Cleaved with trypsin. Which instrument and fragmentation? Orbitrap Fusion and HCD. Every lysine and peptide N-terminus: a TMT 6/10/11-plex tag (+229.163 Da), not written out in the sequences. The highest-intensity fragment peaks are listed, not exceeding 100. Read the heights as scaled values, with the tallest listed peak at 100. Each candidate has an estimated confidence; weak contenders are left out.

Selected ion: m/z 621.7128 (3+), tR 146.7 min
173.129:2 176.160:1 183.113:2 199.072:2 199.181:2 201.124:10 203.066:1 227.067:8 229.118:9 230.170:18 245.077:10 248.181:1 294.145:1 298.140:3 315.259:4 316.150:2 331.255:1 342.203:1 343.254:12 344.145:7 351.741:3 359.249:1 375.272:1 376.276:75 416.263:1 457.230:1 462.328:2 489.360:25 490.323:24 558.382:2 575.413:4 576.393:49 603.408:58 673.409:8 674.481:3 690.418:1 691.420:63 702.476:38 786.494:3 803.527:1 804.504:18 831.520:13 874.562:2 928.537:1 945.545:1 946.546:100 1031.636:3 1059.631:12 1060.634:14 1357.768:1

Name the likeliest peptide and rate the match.
LFLVEDIIDSIK
Conf.: 0.99
Alternative assignments: none in contention

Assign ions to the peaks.
173.13 [int. SI-CO], 183.11 [int. SI-H2O], 201.12 [int. SI], 203.07 [int. DS], 227.07 [int. ED-H2O], 229.12 [int. VE], 230.17 [cleaved tag], 245.08 [int. ED], 298.14 [int. IDS-H2O], 315.26 [a1], 316.15 [int. IDS], 342.20 [int. LVE], 343.25 [b1], 344.15 [int. VED], 359.25 [y1-NH3], 376.28 [y1], 457.23 [int. LVED], 462.33 [a2], 489.36 [y2], 490.32 [b2], 558.38 [y3-H2O], 575.41 [a3], 576.39 [y3], 603.41 [b3], 673.41 [y4-H2O], 674.48 [a4], 691.42 [y4], 702.48 [b4], 786.49 [y5-H2O], 803.53 [a5], 804.50 [y5], 831.52 [b5], 928.54 [b6-H2O], 946.55 [b6], 1031.64 [a7], 1059.63 [b7], 1060.63 [b7 iso1]

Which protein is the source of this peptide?
Reticulon-like protein (Rtnl1, E1JHT6), residues 515 to 526; it is shared, with other genes numbering 2.

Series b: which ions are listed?
b1, b2, b3, b4, b5, b6 and b7.

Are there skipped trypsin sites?
No missed cleavages.